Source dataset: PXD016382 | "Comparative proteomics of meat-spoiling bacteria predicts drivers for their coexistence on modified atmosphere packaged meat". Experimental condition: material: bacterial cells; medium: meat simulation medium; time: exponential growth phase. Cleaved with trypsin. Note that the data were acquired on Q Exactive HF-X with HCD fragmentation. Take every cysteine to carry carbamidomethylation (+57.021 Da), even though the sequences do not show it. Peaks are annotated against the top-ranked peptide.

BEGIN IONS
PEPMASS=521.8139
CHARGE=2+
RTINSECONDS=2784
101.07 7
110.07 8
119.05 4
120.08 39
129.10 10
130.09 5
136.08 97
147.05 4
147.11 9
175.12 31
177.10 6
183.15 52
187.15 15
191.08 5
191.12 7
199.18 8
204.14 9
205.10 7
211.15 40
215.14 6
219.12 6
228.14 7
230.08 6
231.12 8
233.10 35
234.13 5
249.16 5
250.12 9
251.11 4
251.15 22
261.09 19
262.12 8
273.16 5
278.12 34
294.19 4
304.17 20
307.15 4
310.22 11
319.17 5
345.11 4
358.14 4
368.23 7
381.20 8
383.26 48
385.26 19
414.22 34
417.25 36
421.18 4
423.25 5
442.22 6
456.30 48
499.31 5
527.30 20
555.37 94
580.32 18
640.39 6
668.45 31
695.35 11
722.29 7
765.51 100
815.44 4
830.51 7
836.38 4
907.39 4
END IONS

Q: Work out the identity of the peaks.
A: 175.12 -> y1, 385.26 -> y3, 456.30 -> y4, 555.37 -> y5, 668.45 -> y6, 765.51 -> y7, 383.26 -> y7²⁺, 278.12 -> b2, 368.23 -> y3-NH3, 261.09 -> b2-NH3, 358.14 -> b3-NH3, 250.12 -> a2, 183.15 -> int PL-CO, 211.15 -> int PL, 310.22 -> int PLV, 136.08 -> immonium Y

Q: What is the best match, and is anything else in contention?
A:
  YNPLVAPIR - near certain, 99%

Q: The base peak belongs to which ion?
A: Assignment for m/z 765.51: y7, i.e. the last 7 residues (PLVAPIR), charge 1+.

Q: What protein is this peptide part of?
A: Alpha/beta hydrolase (BTBSAS_10145, A0A1D2K034, Brochothrix thermosphacta), residues 269 to 277.